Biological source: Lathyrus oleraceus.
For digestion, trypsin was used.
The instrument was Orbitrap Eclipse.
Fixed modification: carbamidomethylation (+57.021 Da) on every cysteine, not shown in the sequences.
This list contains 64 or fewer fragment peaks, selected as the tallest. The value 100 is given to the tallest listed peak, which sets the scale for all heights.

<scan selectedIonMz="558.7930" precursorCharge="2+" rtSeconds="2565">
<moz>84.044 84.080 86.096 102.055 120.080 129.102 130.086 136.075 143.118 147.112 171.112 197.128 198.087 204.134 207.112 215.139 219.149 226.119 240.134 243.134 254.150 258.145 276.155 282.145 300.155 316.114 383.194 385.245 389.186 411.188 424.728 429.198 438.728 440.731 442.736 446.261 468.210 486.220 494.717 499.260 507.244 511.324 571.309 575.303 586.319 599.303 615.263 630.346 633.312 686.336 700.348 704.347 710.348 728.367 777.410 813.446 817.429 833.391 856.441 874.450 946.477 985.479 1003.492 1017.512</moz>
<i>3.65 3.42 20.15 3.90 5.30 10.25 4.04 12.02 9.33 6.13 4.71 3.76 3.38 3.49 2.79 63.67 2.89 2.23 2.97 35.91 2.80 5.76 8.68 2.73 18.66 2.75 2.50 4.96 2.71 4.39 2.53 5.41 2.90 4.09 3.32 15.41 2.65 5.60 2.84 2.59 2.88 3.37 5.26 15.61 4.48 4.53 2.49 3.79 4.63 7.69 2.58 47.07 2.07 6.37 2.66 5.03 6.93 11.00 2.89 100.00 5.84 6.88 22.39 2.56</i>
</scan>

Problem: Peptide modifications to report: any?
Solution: No modification to report.

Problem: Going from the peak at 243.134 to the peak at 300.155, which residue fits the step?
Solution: The distance between the peaks is 57.021, which fits the residue mass of glycine (G), 57.021.

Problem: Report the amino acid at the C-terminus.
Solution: Lysine, symbol K.

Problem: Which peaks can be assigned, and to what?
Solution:
y1	147.112
y2	276.155
y4	446.261
y5	575.303
y6	704.347
y7	817.429
y8	874.450
y9	1003.492
b2	243.134
b3	300.155
y1-H2O	129.102
y1-NH3	130.086
y2-H2O	258.145
y6-H2O	686.336
y8-H2O	856.441
y9-H2O	985.479
b3-H2O	282.145
a2	215.139
internal GI-CO	143.118
internal GI	171.112
internal EEG	316.114
internal EGIE	429.198
Imm-E-H2O	84.044
Imm-K-NH3	84.080
Imm-L/I	86.096
Imm-E	102.055

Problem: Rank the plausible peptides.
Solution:
* LEGIEEGIEK (confidence 0.99)

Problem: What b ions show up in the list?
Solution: b2 and b3.

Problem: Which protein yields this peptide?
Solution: Uncharacterized protein (KIW84_024188, A0A9D5B7F3, Pisum sativum), residues 88 to 97.

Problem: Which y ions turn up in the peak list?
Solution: y1, y2, y4, y5, y6, y7, y8 and y9.

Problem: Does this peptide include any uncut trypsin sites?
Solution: No.